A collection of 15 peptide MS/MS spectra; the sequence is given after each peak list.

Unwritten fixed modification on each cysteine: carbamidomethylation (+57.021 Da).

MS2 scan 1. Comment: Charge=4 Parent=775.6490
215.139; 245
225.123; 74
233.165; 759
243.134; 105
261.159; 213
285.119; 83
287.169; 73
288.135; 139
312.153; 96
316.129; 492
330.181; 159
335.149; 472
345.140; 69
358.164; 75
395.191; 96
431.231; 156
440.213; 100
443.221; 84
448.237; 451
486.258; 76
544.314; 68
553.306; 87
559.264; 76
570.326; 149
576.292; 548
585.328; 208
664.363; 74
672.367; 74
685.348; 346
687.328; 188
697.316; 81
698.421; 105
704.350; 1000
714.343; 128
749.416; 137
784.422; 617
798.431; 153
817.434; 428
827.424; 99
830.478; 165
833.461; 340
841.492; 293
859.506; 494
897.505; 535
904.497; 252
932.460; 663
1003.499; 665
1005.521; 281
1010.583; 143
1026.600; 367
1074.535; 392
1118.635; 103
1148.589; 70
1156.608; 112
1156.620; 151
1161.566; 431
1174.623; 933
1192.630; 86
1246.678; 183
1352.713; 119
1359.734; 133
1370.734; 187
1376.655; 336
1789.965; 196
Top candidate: AQKDELVLLGNSLENVSQSAADIQQICR
ID confidence: secure
Other candidates: none
Mods: only the fixed ones; Elemental formula: C129H219N39O47S; Monoisotopic mass: 3098.5666 Da; Cleavages seen: 15 of 27; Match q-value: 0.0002; Neutral mass: 3098.567 Da; Residues the ladder does not order: A1-D4, E5-L6, G10-V16, S17-Q18, C27-R28
Peak assignments: {"EL-28 internal": 215.139, "EL-18 internal": 225.123, "EL internal": 243.134, "y2": 335.149, "SAAD internal": 345.140, "b4": 443.221, "y3": 448.237, "KDEL internal": 486.258, "y4-17": 559.264, "y4": 576.292, "b6": 685.348, "y5-17": 687.328, "y5": 704.350, "b7": 784.422, "y6": 817.434, "b8": 897.505, "y7": 932.460, "y8": 1003.499, "b9": 1010.583, "y9": 1074.535, "y10": 1161.566, "y12": 1376.655}

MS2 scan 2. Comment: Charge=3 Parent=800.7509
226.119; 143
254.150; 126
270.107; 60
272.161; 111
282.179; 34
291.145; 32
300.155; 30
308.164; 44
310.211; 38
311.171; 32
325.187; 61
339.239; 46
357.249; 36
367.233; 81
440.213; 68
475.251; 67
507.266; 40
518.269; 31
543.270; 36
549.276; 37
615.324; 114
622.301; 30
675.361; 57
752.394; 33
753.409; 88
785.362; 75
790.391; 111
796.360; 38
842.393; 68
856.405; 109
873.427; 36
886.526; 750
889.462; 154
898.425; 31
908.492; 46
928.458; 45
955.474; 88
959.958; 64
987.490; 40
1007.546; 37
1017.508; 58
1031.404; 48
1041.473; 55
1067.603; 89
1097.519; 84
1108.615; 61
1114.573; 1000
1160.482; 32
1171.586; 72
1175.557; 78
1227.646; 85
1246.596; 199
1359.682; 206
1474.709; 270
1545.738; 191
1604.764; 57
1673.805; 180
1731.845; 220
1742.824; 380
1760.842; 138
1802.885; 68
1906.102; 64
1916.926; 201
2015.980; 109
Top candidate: LASLVNAGTVDGWDDPRFPTIR
ID confidence: probable
Other candidates: none
Mods: none; Elemental formula: C107H166N30O33; Monoisotopic mass: 2399.2234 Da; Cleavages seen: 8 of 21; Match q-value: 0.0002; Neutral mass: 2399.231 Da; Residues the ladder does not order: L1-S3, G8-V10, G12-D15, P16-R22
Peak assignments: {"b3-18": 254.150, "b3": 272.161, "b4-18": 367.233, "y7": 886.526, "y11": 1359.682, "y12": 1474.709, "y15": 1731.845, "y16": 1802.885, "y17": 1916.926, "y18": 2015.980}

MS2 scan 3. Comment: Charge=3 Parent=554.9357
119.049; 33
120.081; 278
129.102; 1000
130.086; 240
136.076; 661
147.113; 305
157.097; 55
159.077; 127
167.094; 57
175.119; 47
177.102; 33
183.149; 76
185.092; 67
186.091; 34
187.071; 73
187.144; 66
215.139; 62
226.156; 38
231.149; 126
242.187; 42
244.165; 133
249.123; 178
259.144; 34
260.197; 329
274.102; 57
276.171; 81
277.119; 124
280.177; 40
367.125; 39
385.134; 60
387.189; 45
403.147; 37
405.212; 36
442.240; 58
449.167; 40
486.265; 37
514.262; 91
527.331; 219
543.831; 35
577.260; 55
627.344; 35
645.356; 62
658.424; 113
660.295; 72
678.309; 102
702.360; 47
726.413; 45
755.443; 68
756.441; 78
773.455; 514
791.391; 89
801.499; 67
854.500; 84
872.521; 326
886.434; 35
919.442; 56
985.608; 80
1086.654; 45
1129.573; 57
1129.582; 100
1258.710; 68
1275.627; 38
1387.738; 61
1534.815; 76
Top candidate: DAYPSPLNYNHFPK
ID confidence: probable
Other candidates: none
Mods: none; Elemental formula: C78H107N19O22; Monoisotopic mass: 1661.7838 Da; Cleavages seen: 5 of 13; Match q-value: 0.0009; Neutral mass: 1661.785 Da; Residues the ladder does not order: D1-A2, Y3-S5, P6-L7, N8-F12
Peak assignments: {"immonium F": 120.081, "y1-18": 129.102, "y1-17": 130.086, "immonium Y": 136.076, "y1": 147.113, "a2": 159.077, "b2": 187.071, "y2-18": 226.156, "y2": 244.165, "y7": 919.442, "y9": 1129.582}

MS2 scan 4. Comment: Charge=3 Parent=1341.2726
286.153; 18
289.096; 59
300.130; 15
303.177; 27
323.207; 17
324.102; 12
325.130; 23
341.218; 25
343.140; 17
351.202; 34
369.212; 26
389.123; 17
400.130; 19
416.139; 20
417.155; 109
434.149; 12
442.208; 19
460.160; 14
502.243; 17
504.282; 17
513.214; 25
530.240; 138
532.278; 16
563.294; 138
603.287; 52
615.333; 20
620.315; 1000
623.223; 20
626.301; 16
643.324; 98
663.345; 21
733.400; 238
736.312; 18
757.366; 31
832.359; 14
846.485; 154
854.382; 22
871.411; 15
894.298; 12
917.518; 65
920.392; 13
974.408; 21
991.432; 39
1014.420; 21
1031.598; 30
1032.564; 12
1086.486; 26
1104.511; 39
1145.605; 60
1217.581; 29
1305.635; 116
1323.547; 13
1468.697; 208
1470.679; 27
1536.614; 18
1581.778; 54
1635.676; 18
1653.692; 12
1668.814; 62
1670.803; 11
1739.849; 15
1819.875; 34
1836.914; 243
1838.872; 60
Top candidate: CQQLINNCYESGSVWSCVPASIYCNNALIGPYQR
ID confidence: secure
Other candidates: none
Mods: only the fixed ones; Elemental formula: C172H261N49O55S4; Monoisotopic mass: 4020.8015 Da; Cleavages seen: 21 of 33; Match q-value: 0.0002; Neutral mass: 4020.796 Da; Residues the ladder does not order: C1-Q2, C8-E10, S11-V14, W15-V18, P31-Y32, Q33-R34
Peak assignments: {"y2-17": 286.153, "b2": 289.096, "NNA internal": 300.130, "y2": 303.177, "CY internal": 324.102, "LIN internal": 341.218, "PASI internal": 369.212, "NNC internal": 389.123, "b3-17": 400.130, "WSC-18 internal": 416.139, "b3": 417.155, "WSC internal": 434.149, "CNNA internal": 460.160, "a4": 502.243, "b4-17": 513.214, "b4": 530.240, "PASIY internal": 532.278, "y4": 563.294, "y5-17": 603.287, "y5": 620.315, "b5-17": 626.301, "b5": 643.324, "y6": 733.400, "b6": 757.366, "y7": 846.485, "b7-17": 854.382, "b7": 871.411, "y8": 917.518, "b8-17": 1014.420, "y10": 1145.605, "y11": 1305.635, "b10": 1323.547, "y12": 1468.697, "b13-18": 1536.614, "y13": 1581.778, "b14-18": 1635.676, "b14": 1653.692, "y14": 1668.814, "y15": 1739.849, "y16-17": 1819.875, "y16": 1836.914}

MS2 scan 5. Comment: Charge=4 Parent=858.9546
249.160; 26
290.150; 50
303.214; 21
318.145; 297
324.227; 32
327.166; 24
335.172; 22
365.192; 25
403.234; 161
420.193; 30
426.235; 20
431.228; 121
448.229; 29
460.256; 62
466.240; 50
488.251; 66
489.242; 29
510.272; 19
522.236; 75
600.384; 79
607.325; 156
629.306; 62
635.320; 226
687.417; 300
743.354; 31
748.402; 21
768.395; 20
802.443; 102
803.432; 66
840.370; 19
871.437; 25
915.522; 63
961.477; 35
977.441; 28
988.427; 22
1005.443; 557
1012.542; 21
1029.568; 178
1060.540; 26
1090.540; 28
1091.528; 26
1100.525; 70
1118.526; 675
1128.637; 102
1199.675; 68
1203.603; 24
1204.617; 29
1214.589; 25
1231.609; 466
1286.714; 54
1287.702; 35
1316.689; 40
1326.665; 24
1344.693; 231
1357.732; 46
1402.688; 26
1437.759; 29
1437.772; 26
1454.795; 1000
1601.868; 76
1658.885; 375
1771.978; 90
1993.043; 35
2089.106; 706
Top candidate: HGGLTYNDFLLLPGYIGFPASAVNLDSPVTKR
ID confidence: secure
Other candidates: none
Mods: none; Elemental formula: C159H242N40O45; Monoisotopic mass: 3431.7878 Da; Cleavages seen: 22 of 31; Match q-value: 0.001; Neutral mass: 3431.789 Da; Residues the ladder does not order: H1-L4, D8-F9, P13-Y15, P28-T30, K31-R32
Peak assignments: {"y2": 303.214, "PGY internal": 318.145, "LLP internal": 324.227, "PASA internal": 327.166, "b4": 365.192, "PASAV internal": 426.235, "LPGY internal": 431.228, "b5-18": 448.229, "b5": 466.240, "PGYIG internal": 488.251, "y5": 600.384, "b6": 629.306, "PGYIGF internal": 635.320, "y6": 687.417, "b7": 743.354, "y7": 802.443, "b8-18": 840.370, "y8": 915.522, "a9": 977.441, "b9-17": 988.427, "b9": 1005.443, "y9-17": 1012.542, "y9": 1029.568, "b10-18": 1100.525, "b10": 1118.526, "y10": 1128.637, "y11": 1199.675, "b11-17": 1214.589, "b11": 1231.609, "y12": 1286.714, "b12": 1344.693, "y13": 1357.732, "y14-17": 1437.772, "y14": 1454.795, "y15": 1601.868, "y16": 1658.885, "y17": 1771.978, "y20": 2089.106}

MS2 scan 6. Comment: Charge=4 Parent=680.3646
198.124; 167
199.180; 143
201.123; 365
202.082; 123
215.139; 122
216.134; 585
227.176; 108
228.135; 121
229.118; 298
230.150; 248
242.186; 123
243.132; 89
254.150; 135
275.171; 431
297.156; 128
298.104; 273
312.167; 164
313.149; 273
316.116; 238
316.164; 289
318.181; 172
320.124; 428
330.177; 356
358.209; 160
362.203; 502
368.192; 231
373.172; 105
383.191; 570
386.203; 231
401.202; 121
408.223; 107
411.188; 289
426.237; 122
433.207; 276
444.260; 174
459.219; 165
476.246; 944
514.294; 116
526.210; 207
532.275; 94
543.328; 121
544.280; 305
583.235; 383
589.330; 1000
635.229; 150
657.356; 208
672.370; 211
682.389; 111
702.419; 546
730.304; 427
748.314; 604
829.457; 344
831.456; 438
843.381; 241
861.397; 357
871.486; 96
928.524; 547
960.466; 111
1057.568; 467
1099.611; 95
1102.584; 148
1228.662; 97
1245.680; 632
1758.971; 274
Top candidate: EADIDGFLVGGASLKPAFVEIINSKQ
ID confidence: probable
Other candidates: none
Mods: none; Elemental formula: C123H196N30O39; Monoisotopic mass: 2717.4276 Da; Cleavages seen: 11 of 25; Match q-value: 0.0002; Neutral mass: 2717.429 Da; Residues the ladder does not order: E1-D3, I4-F7, G10-K15, P16-V19, K25-Q26
Peak assignments: {"SK-18 internal": 198.124, "II-28 internal": 199.180, "SL internal": 201.123, "NS internal": 202.082, "EI-28 internal": 215.139, "SK internal": 216.134, "II internal": 227.176, "IN internal": 228.135, "DI internal": 229.118, "LK internal": 242.186, "EI internal": 243.132, "y2": 275.171, "b3-18": 298.104, "NSK-18 internal": 312.167, "b3": 316.116, "PAF internal": 316.164, "GFL internal": 318.181, "DGF internal": 320.124, "NSK internal": 330.177, "y3": 362.203, "b4-18": 411.188, "IDGF internal": 433.207, "KPAF internal": 444.260, "y4-17": 459.219, "y4": 476.246, "b5-18": 526.210, "b6-18": 583.235, "y5": 589.330, "PAFVEI internal": 657.356, "y6": 702.419, "b7-18": 730.304, "b7": 748.314, "y7": 831.456, "b8-18": 843.381, "b8": 861.397, "b9": 960.466, "y11-17": 1228.662, "y11": 1245.680, "y17": 1758.971}

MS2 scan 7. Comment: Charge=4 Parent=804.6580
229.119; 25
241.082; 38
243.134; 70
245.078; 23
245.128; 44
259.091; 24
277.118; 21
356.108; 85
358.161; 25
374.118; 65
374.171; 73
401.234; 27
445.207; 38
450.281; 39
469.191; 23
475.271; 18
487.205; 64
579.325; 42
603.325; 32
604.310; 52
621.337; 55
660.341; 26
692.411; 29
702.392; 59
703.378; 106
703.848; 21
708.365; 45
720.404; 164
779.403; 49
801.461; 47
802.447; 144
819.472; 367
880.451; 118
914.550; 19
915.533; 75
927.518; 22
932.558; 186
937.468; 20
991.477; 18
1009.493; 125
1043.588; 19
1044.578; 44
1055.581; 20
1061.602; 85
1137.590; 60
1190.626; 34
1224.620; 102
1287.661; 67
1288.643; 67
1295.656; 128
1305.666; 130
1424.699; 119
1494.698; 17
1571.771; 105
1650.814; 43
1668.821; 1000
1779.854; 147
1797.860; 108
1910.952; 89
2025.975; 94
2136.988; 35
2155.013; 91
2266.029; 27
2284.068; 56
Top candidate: QLLHEVVIEEDLEPFEASKETAEEFKR
ID confidence: secure
Other candidates: none
Mods: none; Elemental formula: C143H223N35O49; Monoisotopic mass: 3214.6034 Da; Cleavages seen: 20 of 26; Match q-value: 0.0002; Neutral mass: 3214.603 Da; Residues the ladder does not order: Q1-E5, F25-R27
Peak assignments: {"EV internal": 229.119, "EE-18 internal": 241.082, "IE internal": 243.134, "ED internal": 245.078, "PF internal": 245.128, "EE internal": 259.091, "FE internal": 277.118, "EED-18 internal": 356.108, "EDL internal": 358.161, "EED internal": 374.118, "EPF internal": 374.171, "b7-18^2+": 401.234, "PFEA internal": 445.207, "y3": 450.281, "b4-17": 475.271, "IEED internal": 487.205, "y4": 579.325, "b5-18": 603.325, "b5-17": 604.310, "b5": 621.337, "a6": 692.411, "b6-18": 702.392, "b6-17": 703.378, "y12-18^2+": 703.848, "y5": 708.365, "b6": 720.404, "y6": 779.403, "b7-18": 801.461, "b7-17": 802.447, "b7": 819.472, "y7": 880.451, "b8-18": 914.550, "b8-17": 915.533, "b8": 932.558, "y8-18": 991.477, "y8": 1009.493, "b9-18": 1043.588, "b9-17": 1044.578, "b9": 1061.602, "y9": 1137.590, "y10": 1224.620, "b11-18": 1287.661, "b11-17": 1288.643, "y11": 1295.656, "b11": 1305.666, "y12": 1424.699, "y13": 1571.771, "y14-18": 1650.814, "y14": 1668.821, "y15-18": 1779.854, "y15": 1797.860, "y16": 1910.952, "y17": 2025.975, "y18-18": 2136.988, "y18": 2155.013, "y19-18": 2266.029, "y19": 2284.068}

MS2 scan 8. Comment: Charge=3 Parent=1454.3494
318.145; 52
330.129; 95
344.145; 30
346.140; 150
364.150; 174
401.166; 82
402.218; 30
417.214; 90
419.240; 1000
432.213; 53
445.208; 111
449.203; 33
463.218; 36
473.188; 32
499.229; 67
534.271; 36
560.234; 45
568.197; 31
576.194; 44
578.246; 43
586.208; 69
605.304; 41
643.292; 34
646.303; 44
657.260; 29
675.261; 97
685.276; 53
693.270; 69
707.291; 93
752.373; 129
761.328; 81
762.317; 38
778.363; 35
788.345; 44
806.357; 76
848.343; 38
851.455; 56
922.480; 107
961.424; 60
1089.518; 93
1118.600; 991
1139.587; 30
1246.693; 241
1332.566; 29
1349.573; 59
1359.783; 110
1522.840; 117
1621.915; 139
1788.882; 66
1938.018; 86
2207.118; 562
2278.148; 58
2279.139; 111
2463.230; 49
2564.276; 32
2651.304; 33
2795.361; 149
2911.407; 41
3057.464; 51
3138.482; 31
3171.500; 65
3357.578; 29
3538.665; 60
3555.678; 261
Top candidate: EYAVDDLPTWNFDGSSTGQAPGDNSDVYLKPVAVFADPFR
ID confidence: secure
Other candidates: none
Mods: none; Elemental formula: C197H282N48O65; Monoisotopic mass: 4360.0237 Da; Cleavages seen: 25 of 39; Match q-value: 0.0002; Neutral mass: 4360.026 Da; Residues the ladder does not order: E1-A3, P8-T9, F12-D13, G14-S15, G18-Q19, P21-D23, N24-D26, P31-V32, A33-V34, P38-R40
Peak assignments: {"VDD internal": 330.129, "DDL internal": 344.145, "b3-18": 346.140, "b3": 364.150, "AVDD internal": 401.166, "y3": 419.240, "b4-18": 445.208, "YAVD internal": 449.203, "b4": 463.218, "PTWN internal": 499.229, "y4": 534.271, "b5-18": 560.234, "b5": 578.246, "PGDNSD internal": 586.208, "y5": 605.304, "PTWNF internal": 646.303, "b6-18": 675.261, "b6": 693.270, "y6": 752.373, "PTWNFD internal": 761.328, "a7": 778.363, "b7-18": 788.345, "b7": 806.357, "y8": 922.480, "y10": 1118.600, "y21^2+": 1139.587, "y11": 1246.693, "y12": 1359.783, "y13": 1522.840, "y14": 1621.915, "y17": 1938.018, "y20": 2207.118, "y21": 2278.148, "y21 13C": 2279.139, "y23": 2463.230, "y24": 2564.276, "y25": 2651.304, "y27": 2795.361, "y29": 3057.464, "y30": 3171.500, "y31": 3357.578, "y33-17": 3538.665, "y33": 3555.678}

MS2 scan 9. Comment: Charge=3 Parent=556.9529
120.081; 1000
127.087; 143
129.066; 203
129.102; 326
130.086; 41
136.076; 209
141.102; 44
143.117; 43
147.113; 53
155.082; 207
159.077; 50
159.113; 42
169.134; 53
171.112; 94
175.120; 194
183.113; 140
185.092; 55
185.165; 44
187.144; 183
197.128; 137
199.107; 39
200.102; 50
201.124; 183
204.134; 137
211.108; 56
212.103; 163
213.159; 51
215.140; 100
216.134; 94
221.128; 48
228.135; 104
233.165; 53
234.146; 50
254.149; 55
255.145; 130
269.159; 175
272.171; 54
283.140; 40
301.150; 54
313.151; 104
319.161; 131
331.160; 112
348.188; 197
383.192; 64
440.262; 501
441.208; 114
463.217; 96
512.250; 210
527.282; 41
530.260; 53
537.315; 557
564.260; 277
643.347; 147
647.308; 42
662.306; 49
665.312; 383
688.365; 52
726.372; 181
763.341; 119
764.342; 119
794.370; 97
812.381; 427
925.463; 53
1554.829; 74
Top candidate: AGATGTAITLFTTDNSK
ID confidence: secure
Other candidates: none
Mods: none; Elemental formula: C71H117N19O27; Monoisotopic mass: 1667.8366 Da; Cleavages seen: 13 of 16; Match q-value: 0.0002; Neutral mass: 1667.837 Da; Residues the ladder does not order: A1-G2, G5-A7
Peak assignments: {"immonium F": 120.081, "b2": 129.066, "y1-18": 129.102, "y1-17": 130.086, "y1": 147.113, "TG internal": 159.077, "IT-28 internal": 187.144, "IT-18 internal": 197.128, "b3": 200.102, "IT internal": 215.140, "y2-18": 216.134, "y2": 234.146, "b4-18": 283.140, "b4": 301.150, "y3-17": 331.160, "y3": 348.188, "b6-18": 441.208, "y4": 463.217, "b7-18": 512.250, "b7": 530.260, "y5": 564.260, "b8": 643.347, "y6-18": 647.308, "y6": 665.312, "b9-18": 726.372, "y7-18": 794.370, "y7": 812.381, "y8": 925.463}

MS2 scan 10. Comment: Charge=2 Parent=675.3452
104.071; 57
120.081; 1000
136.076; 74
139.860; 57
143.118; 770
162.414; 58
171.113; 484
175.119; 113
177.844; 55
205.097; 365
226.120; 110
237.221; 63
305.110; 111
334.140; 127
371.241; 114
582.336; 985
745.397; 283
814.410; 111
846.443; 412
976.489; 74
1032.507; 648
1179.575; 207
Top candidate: AVFGETYPNPVR
ID confidence: secure
Other candidates: none
Mods: none; Elemental formula: C62H92N16O18; Monoisotopic mass: 1348.6776 Da; Cleavages seen: 7 of 11; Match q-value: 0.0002; Neutral mass: 1348.676 Da; Residues the ladder does not order: A1-V2, G4-E5, P8-N9, P10-V11
Peak assignments: {"immonium F": 120.081, "immonium Y": 136.076, "a2": 143.118, "b2": 171.113, "y1": 175.119, "FG internal": 205.097, "FGE internal": 334.140, "y3": 371.241, "y5": 582.336, "y6": 745.397, "y7": 846.443, "y9": 1032.507, "y10": 1179.575}

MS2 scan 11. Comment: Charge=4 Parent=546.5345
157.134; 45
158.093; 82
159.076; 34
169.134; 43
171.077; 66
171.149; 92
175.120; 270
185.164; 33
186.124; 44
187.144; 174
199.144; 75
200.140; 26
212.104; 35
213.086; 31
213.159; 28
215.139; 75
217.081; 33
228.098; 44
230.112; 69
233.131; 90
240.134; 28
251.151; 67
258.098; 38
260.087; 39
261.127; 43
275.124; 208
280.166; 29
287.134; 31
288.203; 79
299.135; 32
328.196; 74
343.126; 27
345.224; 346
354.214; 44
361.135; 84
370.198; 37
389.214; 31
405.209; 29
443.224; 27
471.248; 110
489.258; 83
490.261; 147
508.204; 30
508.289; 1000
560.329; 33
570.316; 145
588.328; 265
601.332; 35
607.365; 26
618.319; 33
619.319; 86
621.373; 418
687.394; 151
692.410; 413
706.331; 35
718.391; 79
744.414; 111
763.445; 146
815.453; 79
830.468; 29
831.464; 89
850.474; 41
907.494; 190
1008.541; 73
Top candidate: HHLTVVGATSGDTGSAAIYGLR
ID confidence: secure
Other candidates: none
Mods: none; Elemental formula: C94H151N29O31; Monoisotopic mass: 2182.1131 Da; Cleavages seen: 16 of 21; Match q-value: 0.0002; Neutral mass: 2182.109 Da; Residues the ladder does not order: L3-T4, T9-D12
Peak assignments: {"y1-17": 158.093, "TG internal": 159.076, "VV-28 internal": 171.149, "y1": 175.120, "LT-28 internal": 187.144, "VV internal": 199.144, "GAT-18 internal": 212.104, "LT internal": 215.139, "DT internal": 217.081, "GAT internal": 230.112, "HL internal": 251.151, "SGD internal": 260.087, "b2": 275.124, "GSAA internal": 287.134, "y2": 288.203, "y3-17": 328.196, "y3": 345.224, "TSGD internal": 361.135, "b3-18": 370.198, "b4-18": 471.248, "b4": 489.258, "y4": 508.289, "a5": 560.329, "b5-18": 570.316, "b5": 588.328, "y5": 621.373, "b6": 687.394, "y6": 692.410, "b7": 744.414, "y7": 763.445, "b8": 815.453, "y8": 850.474, "y9": 907.494, "y10": 1008.541}

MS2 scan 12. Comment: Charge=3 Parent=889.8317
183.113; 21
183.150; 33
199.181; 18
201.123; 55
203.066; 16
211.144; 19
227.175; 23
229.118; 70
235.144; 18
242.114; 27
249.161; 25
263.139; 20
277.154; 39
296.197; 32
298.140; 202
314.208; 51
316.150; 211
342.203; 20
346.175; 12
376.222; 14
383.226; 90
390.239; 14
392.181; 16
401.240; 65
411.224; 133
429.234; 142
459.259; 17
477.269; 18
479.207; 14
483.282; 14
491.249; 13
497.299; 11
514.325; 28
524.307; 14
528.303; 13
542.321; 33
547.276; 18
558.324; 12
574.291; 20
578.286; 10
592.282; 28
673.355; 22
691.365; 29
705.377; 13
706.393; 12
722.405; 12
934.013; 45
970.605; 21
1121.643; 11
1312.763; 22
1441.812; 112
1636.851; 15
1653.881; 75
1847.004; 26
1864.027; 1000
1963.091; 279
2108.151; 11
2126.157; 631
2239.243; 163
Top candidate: LDSLIYVPLPDEEGRLGILSAQLR
ID confidence: probable
Other candidates: none
Mods: none; Elemental formula: C120H199N31O37; Monoisotopic mass: 2666.4643 Da; Cleavages seen: 10 of 23; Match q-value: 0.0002; Neutral mass: 2666.473 Da; Residues the ladder does not order: L1-D2, P8-L9, P10-D11, E13-R15, L16-R24
Peak assignments: {"PL-28 internal": 183.150, "LI-28 internal": 199.181, "a2": 201.123, "DS internal": 203.066, "PL internal": 211.144, "LI internal": 227.175, "b2": 229.118, "YV-28 internal": 235.144, "IY-28 internal": 249.161, "YV internal": 263.139, "IY internal": 277.154, "SLI-18 internal": 296.197, "b3-18": 298.140, "SLI internal": 314.208, "b3": 316.150, "IYV internal": 376.222, "LIY internal": 390.239, "a4": 401.240, "b4-18": 411.224, "b4": 429.234, "SLIY internal": 477.269, "a5": 514.325, "b5-18": 524.307, "b5": 542.321, "b6": 705.377, "y9": 970.605, "y12": 1312.763, "y13": 1441.812, "y15-17": 1636.851, "y15": 1653.881, "y17-17": 1847.004, "y17": 1864.027, "y18": 1963.091, "y19-18": 2108.151, "y19": 2126.157, "y20": 2239.243}

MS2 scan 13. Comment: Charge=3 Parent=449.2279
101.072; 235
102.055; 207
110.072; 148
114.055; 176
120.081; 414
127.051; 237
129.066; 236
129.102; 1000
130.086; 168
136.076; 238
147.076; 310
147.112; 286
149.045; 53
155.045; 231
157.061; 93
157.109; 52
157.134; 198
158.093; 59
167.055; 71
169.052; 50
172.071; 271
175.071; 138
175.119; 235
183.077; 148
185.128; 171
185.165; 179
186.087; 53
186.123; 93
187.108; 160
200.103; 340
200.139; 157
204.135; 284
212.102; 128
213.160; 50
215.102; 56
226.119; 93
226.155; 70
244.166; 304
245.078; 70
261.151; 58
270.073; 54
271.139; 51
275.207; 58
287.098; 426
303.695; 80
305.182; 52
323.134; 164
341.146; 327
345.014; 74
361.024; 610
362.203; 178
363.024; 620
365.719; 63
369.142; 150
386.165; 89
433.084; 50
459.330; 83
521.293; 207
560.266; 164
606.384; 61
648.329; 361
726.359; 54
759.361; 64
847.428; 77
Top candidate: GNDVIAQAQSGTGK
ID confidence: secure
Other candidates: none
Mods: none; Elemental formula: C54H92N18O22; Monoisotopic mass: 1344.6634 Da; Cleavages seen: 9 of 13; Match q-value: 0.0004; Neutral mass: 1344.662 Da; Residues the ladder does not order: G1-N2, A6-Q7, A8-S10
Peak assignments: {"immonium Q": 101.072, "y1-18": 129.102, "y1-17": 130.086, "y1": 147.112, "b2-17": 155.045, "b2": 172.071, "y2-18": 186.123, "y2-17": 187.108, "y2": 204.135, "b3-17": 270.073, "AQA internal": 271.139, "b3": 287.098, "y3": 305.182, "y4": 362.203, "b4-17": 369.142, "b4": 386.165, "y11-18^2+": 521.293, "y6-17": 560.266, "y7": 648.329, "y8-17": 759.361, "y9": 847.428}

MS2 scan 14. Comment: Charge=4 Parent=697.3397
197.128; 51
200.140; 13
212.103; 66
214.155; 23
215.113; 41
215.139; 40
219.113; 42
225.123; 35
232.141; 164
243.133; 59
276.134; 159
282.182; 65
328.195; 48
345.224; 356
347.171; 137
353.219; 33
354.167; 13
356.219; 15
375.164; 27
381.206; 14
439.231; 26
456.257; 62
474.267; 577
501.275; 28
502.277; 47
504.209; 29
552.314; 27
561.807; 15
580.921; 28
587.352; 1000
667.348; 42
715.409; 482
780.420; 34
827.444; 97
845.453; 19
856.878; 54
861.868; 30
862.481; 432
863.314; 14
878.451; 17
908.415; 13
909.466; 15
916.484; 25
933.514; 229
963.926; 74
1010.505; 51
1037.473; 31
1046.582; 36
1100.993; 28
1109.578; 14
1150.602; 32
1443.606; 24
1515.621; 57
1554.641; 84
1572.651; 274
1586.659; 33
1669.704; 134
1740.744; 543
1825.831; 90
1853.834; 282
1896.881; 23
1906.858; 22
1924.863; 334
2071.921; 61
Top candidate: GPGYEEDDSIRHSEPALAFQLELGR
ID confidence: secure
Other candidates: none
Mods: none; Elemental formula: C121H184N34O42; Monoisotopic mass: 2785.3307 Da; Cleavages seen: 15 of 24; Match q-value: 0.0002; Neutral mass: 2785.330 Da; Residues the ladder does not order: G1-G3, E6-D8, S9-S13, G24-R25
Peak assignments: {"b3": 212.103, "y2-17": 215.113, "LE-28 internal": 215.139, "AF internal": 219.113, "LE-18 internal": 225.123, "y2": 232.141, "LE internal": 243.133, "FQ internal": 276.134, "PAL internal": 282.182, "y3-17": 328.195, "y3": 345.224, "a4": 347.171, "PALA internal": 353.219, "LEL internal": 356.219, "b4": 375.164, "y4-18": 456.257, "y4": 474.267, "b5": 504.209, "b16^3+": 580.921, "y5": 587.352, "y6": 715.409, "y7-17": 845.453, "b16-18^2+": 861.868, "y7": 862.481, "b8": 863.314, "y8-17": 916.484, "y8": 933.514, "b13": 1443.606, "b14-18": 1554.641, "b14": 1572.651, "b15": 1669.704, "b16": 1740.744, "a17": 1825.831, "b17": 1853.834, "a18": 1896.881, "b18-18": 1906.858, "b18": 1924.863, "b19": 2071.921}

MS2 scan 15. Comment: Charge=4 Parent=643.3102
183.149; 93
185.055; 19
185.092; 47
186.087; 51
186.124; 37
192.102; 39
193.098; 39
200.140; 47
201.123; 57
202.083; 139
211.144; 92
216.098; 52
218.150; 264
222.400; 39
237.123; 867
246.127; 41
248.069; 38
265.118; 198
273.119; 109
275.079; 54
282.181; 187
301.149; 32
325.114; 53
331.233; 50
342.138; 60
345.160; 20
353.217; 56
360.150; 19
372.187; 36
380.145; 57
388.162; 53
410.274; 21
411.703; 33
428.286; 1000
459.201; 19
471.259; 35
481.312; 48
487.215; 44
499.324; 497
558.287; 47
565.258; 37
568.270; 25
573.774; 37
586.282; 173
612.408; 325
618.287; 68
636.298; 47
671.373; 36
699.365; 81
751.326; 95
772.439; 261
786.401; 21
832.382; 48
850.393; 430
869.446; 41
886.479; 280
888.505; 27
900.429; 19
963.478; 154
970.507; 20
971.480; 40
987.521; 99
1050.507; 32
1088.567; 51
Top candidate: TYDGKADVISNASCTTNCLAPLAK
ID confidence: secure
Other candidates: none
Mods: only the fixed ones; Elemental formula: C107H176N30O39S2; Monoisotopic mass: 2569.2152 Da; Cleavages seen: 17 of 23; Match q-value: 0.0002; Neutral mass: 2569.212 Da; Residues the ladder does not order: T1-Y2, G4-K5, N11-C14, A23-K24
Peak assignments: {"PL-28 internal": 183.149, "NA internal": 186.087, "GK internal": 186.124, "y2-18": 200.140, "y2-17": 201.123, "SN internal": 202.083, "PL internal": 211.144, "TN internal": 216.098, "y2": 218.150, "a2": 237.123, "SC internal": 248.069, "b2": 265.118, "SNA internal": 273.119, "NC internal": 275.079, "LAP internal": 282.181, "DGK internal": 301.149, "y3": 331.233, "CLA internal": 345.160, "APLA internal": 353.217, "SNAS internal": 360.150, "DGKA internal": 372.187, "b3": 380.145, "NCL internal": 388.162, "y4-18": 410.274, "y4": 428.286, "NCLA internal": 459.201, "y5": 499.324, "b5": 565.258, "b11-18^2+": 573.774, "y6": 612.408, "b6": 636.298, "b7": 751.326, "y7": 772.439, "b8-18": 832.382, "b8": 850.393, "y8-17": 869.446, "y8": 886.479, "b9": 963.478, "y9-17": 970.507, "y9": 987.521, "b10": 1050.507, "y10": 1088.567}

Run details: Source species: Verticillium dahliae JR2. The digest was prepared with trypsin. Acquisition instrument: Q Exactive HF. Multiply charged fragments may be listed at their singly charged m/z, since the data were charge-deconvoluted.